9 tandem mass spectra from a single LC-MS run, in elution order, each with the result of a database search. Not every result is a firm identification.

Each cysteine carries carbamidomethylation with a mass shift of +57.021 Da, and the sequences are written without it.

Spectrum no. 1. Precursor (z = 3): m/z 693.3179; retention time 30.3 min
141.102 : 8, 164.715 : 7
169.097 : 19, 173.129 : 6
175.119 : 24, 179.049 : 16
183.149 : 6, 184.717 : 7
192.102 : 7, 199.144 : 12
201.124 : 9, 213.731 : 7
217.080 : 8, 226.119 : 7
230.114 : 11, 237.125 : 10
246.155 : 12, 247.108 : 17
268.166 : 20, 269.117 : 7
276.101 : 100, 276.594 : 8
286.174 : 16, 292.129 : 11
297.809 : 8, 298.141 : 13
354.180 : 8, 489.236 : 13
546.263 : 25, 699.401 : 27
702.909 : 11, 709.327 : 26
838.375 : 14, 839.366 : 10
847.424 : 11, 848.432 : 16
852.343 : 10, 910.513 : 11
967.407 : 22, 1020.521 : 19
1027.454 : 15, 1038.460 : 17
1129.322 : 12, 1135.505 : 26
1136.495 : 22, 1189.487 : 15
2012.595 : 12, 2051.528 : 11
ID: VNQSN(+0.98)GLTQPAEEYGNEAR [65%] or VN(+0.98)QSNGLTQPAEEYGNEAR [15%]
Peak assignments, assuming the first:
| m/z | ion |
|---|---|
| 175.119 | y1 |
| 246.155 | y2 |
| 298.141 | int. PAE |
| 489.236 | y4 |
| 546.263 | y5 |
| 709.327 | y6 |
| 838.375 | y7 |
| 967.407 | y8 |
| 1038.460 | y9 |
| 1135.505 | y10 |

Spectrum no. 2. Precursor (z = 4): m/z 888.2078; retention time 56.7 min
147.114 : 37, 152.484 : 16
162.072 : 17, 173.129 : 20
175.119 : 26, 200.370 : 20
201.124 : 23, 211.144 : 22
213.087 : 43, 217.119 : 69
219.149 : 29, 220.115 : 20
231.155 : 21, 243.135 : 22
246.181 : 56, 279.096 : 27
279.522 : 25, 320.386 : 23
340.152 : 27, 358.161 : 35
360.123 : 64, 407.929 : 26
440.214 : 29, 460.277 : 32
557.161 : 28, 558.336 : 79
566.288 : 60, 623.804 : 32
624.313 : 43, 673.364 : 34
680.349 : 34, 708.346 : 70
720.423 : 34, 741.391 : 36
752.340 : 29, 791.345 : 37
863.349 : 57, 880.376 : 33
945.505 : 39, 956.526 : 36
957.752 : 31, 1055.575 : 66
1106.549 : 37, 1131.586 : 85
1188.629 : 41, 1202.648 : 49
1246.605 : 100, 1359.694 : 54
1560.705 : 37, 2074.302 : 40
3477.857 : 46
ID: VTPDM(+15.99)LGSTGSITITKEDTIILN(+0.98)GEGSKDAIAQR at M+1 [60%]
Peak assignments:
| m/z | ion |
|---|---|
| 173.129 | a2 |
| 175.119 | y1 |
| 201.124 | b2 |
| 360.123 | int. PDM(+15.99) |
| 558.336 | y5 |
| 566.288 | y11++ |
| 623.804 | y12++ |
| 673.364 | y6 |
| 680.349 | y13++ |
| 945.505 | y9 |
| 1131.586 | y11 |
| 1246.605 | y12 |
| 1359.694 | y13 |

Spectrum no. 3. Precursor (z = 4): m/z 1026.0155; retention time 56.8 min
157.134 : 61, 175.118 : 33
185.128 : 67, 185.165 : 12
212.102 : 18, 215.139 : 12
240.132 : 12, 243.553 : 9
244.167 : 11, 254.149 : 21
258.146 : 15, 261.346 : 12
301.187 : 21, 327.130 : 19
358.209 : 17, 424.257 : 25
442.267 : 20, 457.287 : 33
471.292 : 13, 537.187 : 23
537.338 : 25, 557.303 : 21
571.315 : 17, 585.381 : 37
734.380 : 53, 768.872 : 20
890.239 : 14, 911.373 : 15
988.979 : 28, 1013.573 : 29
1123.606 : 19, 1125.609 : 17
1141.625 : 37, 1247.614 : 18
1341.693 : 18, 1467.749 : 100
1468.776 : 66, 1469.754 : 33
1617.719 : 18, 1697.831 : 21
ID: ALVGTILTVDEAKELAEQNEYDTEPNDQGEIEKRPGK at M+1 [90%]
Peak assignments:
| m/z | ion |
|---|---|
| 157.134 | a2 |
| 185.128 | b2 |
| 212.102 | int. PN |
| 215.139 | int. TI |
| 240.132 | int. KE-H2O |
| 258.146 | int. KE |
| 301.187 | y3 |
| 327.130 | int. PND |
| 424.257 | b5-H2O |
| 442.267 | b5 |
| 457.287 | y4 |
| 537.338 | b6-H2O |
| 571.315 | y10++ |
| 585.381 | y5 |
| 734.380 | y13++ |
| 1013.573 | y9 |
| 1123.606 | y10-H2O |
| 1141.625 | y10 |
| 1467.749 | y13 |
| 1697.831 | y15 |

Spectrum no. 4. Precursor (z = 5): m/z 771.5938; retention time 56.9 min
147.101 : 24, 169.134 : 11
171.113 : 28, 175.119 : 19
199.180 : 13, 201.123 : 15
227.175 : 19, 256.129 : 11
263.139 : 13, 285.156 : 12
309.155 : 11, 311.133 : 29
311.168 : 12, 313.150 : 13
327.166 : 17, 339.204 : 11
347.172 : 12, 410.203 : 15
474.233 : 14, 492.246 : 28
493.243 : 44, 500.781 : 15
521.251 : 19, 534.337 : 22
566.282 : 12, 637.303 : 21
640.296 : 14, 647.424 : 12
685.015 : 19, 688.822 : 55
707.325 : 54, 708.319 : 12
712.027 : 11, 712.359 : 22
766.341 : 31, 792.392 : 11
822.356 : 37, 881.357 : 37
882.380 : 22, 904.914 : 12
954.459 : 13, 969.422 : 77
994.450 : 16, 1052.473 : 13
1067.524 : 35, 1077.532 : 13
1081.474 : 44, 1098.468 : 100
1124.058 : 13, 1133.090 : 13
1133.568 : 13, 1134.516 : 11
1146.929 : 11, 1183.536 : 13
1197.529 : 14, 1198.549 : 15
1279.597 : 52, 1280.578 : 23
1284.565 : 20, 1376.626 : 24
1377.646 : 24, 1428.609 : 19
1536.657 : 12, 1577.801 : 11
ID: LIVHAISEHVEQAGVHSGDATLVLPPTSLDETTMER at M+1 [90%]
Peak assignments:
| m/z | ion |
|---|---|
| 175.119 | y1 |
| 199.180 | a2 |
| 227.175 | b2 |
| 500.781 | b9++ |
| 534.337 | b5 |
| 637.303 | y5 |
| 640.296 | y11++ |
| 647.424 | b6 |
| 688.822 | y12++ |
| 766.341 | y6 |
| 881.357 | y7 |
| 994.450 | y8 |
| 1067.524 | b21-H2O++ |
| 1081.474 | y9 |
| 1124.058 | b22-H2O++ |
| 1133.090 | b22++ |
| 1279.597 | y11 |
| 1376.626 | y12 |
| 1377.646 | y26++ |

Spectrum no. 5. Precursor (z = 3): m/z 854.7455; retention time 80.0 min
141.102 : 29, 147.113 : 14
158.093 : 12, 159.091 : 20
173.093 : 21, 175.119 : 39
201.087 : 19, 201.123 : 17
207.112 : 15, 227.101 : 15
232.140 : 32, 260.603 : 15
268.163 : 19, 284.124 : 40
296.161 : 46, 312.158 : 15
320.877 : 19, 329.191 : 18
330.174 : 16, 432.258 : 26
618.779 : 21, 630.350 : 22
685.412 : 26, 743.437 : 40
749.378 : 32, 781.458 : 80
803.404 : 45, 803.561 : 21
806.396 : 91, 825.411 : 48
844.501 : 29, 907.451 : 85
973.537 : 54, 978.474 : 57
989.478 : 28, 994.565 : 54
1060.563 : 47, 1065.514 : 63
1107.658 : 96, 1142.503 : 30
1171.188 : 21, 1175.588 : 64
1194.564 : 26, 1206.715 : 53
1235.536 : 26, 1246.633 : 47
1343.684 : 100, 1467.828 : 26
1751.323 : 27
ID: LSN(+0.98)GATAEYSFLLESATGSTETVGR [90%]
Peak assignments:
| m/z | ion |
|---|---|
| 158.093 | y1-NH3 |
| 175.119 | y1 |
| 201.123 | b2 |
| 232.140 | y2 |
| 432.258 | y4 |
| 749.378 | y7 |
| 806.396 | y8 |
| 907.451 | y9 |
| 978.474 | y10 |
| 1065.514 | y11 |
| 1142.503 | b11 |
| 1194.564 | y12 |

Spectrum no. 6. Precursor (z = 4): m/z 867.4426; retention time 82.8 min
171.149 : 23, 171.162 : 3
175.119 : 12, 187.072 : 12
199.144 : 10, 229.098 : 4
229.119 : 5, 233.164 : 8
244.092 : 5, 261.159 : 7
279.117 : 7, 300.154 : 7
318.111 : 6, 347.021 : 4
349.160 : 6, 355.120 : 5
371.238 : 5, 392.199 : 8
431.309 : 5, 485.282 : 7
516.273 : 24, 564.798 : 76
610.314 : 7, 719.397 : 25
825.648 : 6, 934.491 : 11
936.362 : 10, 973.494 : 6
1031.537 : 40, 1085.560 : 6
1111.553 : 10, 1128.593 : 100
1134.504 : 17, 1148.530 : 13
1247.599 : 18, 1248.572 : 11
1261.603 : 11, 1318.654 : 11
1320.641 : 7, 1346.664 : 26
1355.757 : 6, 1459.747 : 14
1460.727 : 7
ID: VVDEGDTFRDIVIGEGEMFLLPPNTPHNPVR at M+3 [90%]
Peak assignments:
| m/z | ion |
|---|---|
| 171.149 | a2 |
| 175.119 | y1 |
| 187.072 | int. EG |
| 199.144 | b2 |
| 229.119 | int. DI |
| 233.164 | int. FL-CO |
| 244.092 | int. GEG |
| 261.159 | int. FL |
| 279.117 | int. MF |
| 300.154 | int. IGE |
| 318.111 | int. GEM |
| 349.160 | int. PHN |
| 371.238 | y3 |
| 392.199 | int. MFL |
| 485.282 | y4 |
| 516.273 | y9++ |
| 564.798 | y10++ |
| 719.397 | y6 |
| 934.491 | y8 |
| 1031.537 | y9 |
| 1111.553 | y10-NH3 |
| 1128.593 | y10 |
| 1134.504 | b10 |
| 1247.599 | b11 |
| 1346.664 | b12 |
| 1459.747 | b13 |

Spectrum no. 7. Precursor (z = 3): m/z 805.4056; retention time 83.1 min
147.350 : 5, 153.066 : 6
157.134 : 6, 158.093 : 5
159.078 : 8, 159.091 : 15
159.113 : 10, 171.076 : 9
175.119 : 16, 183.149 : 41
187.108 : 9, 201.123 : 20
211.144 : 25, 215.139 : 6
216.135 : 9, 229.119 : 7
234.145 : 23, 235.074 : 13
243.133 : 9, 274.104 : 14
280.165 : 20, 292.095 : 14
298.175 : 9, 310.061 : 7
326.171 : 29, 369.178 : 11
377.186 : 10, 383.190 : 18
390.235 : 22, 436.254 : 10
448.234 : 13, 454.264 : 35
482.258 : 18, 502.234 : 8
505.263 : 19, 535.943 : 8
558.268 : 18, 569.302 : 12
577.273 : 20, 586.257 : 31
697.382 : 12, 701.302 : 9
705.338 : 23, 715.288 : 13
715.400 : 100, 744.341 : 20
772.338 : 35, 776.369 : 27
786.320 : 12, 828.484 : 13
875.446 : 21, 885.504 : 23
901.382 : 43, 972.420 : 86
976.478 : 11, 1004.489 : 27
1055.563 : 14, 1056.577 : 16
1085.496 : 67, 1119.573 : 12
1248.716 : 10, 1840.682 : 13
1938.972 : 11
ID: SVFDHWEALPLSM(+15.99)GLPLDGVSK [99%]
Peak assignments:
| m/z | ion |
|---|---|
| 159.091 | immonium W |
| 159.113 | a2 |
| 183.149 | int. LP-CO |
| 187.108 | b2 |
| 201.123 | int. LS |
| 211.144 | int. LP |
| 216.135 | y2-H2O |
| 229.119 | int. LD |
| 234.145 | y2 |
| 235.074 | int. SM(+15.99) |
| 280.165 | int. PLS-H2O |
| 292.095 | int. SM(+15.99)G |
| 298.175 | int. PLS |
| 326.171 | int. PLD |
| 383.190 | int. PLDG |
| 390.235 | y4 |
| 482.258 | int. PLDGV |
| 502.234 | int. PLSM(+15.99)G |
| 505.263 | y5 |
| 558.268 | a5 |
| 586.257 | b5 |
| 697.382 | y7-H2O |
| 715.400 | y7 |
| 772.338 | b6 |
| 828.484 | y8 |
| 885.504 | y9 |
| 901.382 | b7 |
| 972.420 | b8 |
| 1085.496 | b9 |
| 1119.573 | y11 |

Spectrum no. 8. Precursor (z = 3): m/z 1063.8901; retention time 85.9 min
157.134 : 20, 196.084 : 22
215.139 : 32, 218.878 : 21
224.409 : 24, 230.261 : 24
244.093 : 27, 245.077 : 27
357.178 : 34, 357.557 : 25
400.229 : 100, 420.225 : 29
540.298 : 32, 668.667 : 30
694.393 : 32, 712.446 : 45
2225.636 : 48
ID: LADGALFSM(+15.99)PITLDVSQETIDELALKPGAR at M+2 [60%]
Peak assignments:
| m/z | ion |
|---|---|
| 157.134 | a2 |
| 244.093 | int. ADG |
| 357.178 | b4 |
| 400.229 | y4 |
| 712.446 | y7 |

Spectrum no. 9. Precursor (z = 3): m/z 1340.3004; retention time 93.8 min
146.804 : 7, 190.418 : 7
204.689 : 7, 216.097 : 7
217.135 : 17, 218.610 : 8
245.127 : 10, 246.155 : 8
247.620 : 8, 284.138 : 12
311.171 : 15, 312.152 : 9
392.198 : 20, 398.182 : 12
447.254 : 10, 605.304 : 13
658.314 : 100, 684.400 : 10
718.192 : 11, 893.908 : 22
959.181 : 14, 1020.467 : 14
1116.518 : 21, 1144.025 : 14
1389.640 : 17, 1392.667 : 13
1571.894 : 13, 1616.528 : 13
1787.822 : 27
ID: QSLPFFVNLGWDDTITPWNPAGTAGTDKNTDGPEEAR at M+1 [55%]
Peak assignments:
| m/z | ion |
|---|---|
| 216.097 | b2 |
| 217.135 | int. PF-CO |
| 245.127 | int. PF |
| 246.155 | y2 |
| 284.138 | int. PW |
| 311.171 | b3-H2O |
| 312.152 | b3-NH3 |
| 392.198 | int. PFF |
| 398.182 | int. PWN |
| 605.304 | int. PFFVN |
| 658.314 | y6 |
| 893.908 | y18++ |
| 1116.518 | y10 |
| 1787.822 | y33-H2O++ |

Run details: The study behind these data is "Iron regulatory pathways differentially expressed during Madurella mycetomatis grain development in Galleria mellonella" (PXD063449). Sample organism: Madurella mycetomatis. The sample: strain: MM55; material: mycelia; treatment: iron limitation; time: 7 days; medium: iron-deplete yeast nitrogen base with glucose and glutamine, pH 6.5; extract: SDS lysate, FASP tryptic digest. Enzyme used for proteolysis: trypsin. For these measurements the instrument was Q Exactive and fragmentation was done by HCD.